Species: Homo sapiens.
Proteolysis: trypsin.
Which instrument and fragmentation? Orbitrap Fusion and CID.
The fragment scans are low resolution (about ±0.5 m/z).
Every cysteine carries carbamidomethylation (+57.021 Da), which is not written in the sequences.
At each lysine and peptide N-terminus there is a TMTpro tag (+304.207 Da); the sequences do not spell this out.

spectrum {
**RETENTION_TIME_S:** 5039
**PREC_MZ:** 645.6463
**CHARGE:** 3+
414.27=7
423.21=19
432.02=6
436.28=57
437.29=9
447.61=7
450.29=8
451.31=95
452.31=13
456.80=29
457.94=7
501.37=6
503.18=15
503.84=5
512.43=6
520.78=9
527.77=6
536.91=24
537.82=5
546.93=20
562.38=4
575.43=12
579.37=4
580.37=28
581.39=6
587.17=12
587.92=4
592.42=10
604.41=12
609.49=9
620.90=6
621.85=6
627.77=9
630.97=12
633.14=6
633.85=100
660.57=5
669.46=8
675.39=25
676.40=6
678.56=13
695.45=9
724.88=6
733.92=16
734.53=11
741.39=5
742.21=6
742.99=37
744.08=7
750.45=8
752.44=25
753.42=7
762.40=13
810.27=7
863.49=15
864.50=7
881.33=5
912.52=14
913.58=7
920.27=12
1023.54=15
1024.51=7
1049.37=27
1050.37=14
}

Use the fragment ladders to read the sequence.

Given a precursor m/z of 645.6463 and a charge of 3+, the neutral mass equals 1933.917 Da.

The y-ion series, read from the C-terminus, with a start of 19.018 (water plus a proton):
y1 451.31: +432.29 = K(+304.21)
y2 580.37: +129.06 = E
y3 695.45: +115.08 = D
y4 752.44: +56.99 = G
y5 912.52: +160.08 = C(+57.02)
Delta (MH+ - last y): 1022.40 = an open gap

b-ion ladder, read starting at the N-terminus, from a single proton (1.007):
b1 436.28: +435.27 = M with the terminal +304.21
b3 604.41: +168.13 = a mass that would fit A + P
b4 675.39: +70.98 = A
b5 762.40: +87.01 = S
b6 863.49: +101.09 = T
b7 1023.54: +160.05 = C(+57.02)

That gives M[168.13]ASTCCGDEK; these steps do not settle the rest.

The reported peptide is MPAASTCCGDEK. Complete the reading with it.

The gap of 168.13 is PA, calculated 168.090.
Calculated mass 1933.919 Da; observed 1933.917 Da.

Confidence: near certain
Fragment annotation: 451.31 y1; 580.37 y2; 695.45 y3; 752.44 y4; 912.52 y5; 456.80 y5²⁺; 536.91 y6²⁺; 587.17 y7²⁺; 630.97 y8²⁺; 750.45 y11²⁺; 436.28 b1; 604.41 b3; 675.39 b4; 762.40 b5; 863.49 b6; 1023.54 b7; 512.43 b7²⁺; 592.42 b8²⁺; 620.90 b9²⁺; 678.56 b10²⁺; 742.99 b11²⁺; 562.38 y2-H2O; 423.21 b6-H2O²⁺; 669.46 b10-H2O²⁺; 733.92 b11-H2O²⁺; 437.29 b1 isotope; 452.31 y1 isotope; 581.39 y2 isotope; 676.40 b4 isotope; 753.42 y4 isotope; 864.50 b6 isotope; 913.58 y5 isotope; 1024.51 b7 isotope